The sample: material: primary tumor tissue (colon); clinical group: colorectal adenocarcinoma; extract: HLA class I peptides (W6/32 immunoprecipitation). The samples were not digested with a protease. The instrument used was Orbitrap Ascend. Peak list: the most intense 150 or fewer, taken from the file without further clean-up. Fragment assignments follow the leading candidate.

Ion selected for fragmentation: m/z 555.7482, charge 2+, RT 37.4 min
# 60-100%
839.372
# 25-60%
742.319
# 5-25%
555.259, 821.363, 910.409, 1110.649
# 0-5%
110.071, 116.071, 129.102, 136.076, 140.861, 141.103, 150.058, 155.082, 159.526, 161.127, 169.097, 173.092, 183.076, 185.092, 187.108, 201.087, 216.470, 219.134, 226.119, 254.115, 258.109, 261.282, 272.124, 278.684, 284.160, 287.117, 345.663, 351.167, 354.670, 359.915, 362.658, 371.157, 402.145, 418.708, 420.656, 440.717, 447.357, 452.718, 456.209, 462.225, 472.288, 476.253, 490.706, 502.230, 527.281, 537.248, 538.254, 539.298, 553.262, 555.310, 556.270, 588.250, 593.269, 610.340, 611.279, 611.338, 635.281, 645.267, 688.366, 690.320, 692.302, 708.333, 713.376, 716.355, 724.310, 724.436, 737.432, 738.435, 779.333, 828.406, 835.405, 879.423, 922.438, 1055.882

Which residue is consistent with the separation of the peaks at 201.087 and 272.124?
A residue mass of 71.037, that of alanine (A), matches the observed gap of 71.037.

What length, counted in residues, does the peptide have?
Peptide length = 11 residues.

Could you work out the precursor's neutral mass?
A neutral mass of 1109.482 Da follows from (m/z − 1.00728) × 2.

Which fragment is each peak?
y1 +M 150.058, y2 +H 287.117, y3 +D 402.145, y5 +SV 588.250, y6 +G 645.267, y7 +P 742.319, y8 +P 839.372, y9 +A 910.409, b2 +EA 201.087, b3 +A 272.124, y7-H2O 724.310, y7-H2O²⁺ 362.658, y8-H2O 821.363, b2-H2O 183.076, b3-H2O 254.115, b4-H2O 351.167, a2 173.092, internal-AP-CO 141.103, internal-PG 155.082, internal-AP 169.097, internal-SV 187.108, internal-PGSVD 456.209, internal-PPGSVD 553.262, internal-PGSVDH 593.269, imm H 110.071

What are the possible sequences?
* EAAPPGSVDHM - almost certain, 99%

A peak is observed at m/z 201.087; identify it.
You are looking at b2 at m/z 201.087, which corresponds to the first 2 residues (EA), charge 1+.

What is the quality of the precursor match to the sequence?
Calc. m/z 555.7479, error +0.6 ppm.

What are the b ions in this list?
b2 and b3.

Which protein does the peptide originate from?
Cingulin (CGN, Q9P2M7), residues 304 to 314.